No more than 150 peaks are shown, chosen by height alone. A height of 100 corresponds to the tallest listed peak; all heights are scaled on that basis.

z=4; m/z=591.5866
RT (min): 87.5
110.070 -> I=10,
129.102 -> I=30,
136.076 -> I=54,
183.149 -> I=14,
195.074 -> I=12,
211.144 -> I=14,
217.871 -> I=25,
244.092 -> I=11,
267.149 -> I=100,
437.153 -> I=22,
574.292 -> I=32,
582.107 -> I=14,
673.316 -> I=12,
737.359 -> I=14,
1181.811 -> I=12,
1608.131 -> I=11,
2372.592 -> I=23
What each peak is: 574.292: y6+, 737.359: y7+ +Y, 211.144: b2+ +LP, 183.149: a2+, 244.092: internal GGE, 110.070: immonium H, 136.076: immonium Y
Hits:
* LPILGICLGHQLIALAYGGEVGR, probability 0.60

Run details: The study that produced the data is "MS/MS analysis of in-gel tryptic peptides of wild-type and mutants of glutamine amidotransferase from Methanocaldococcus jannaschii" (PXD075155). The sample analysed here came from Methanocaldococcus jannaschii. The digesting enzyme was trypsin. Instrument for these spectra: Q Exactive HF.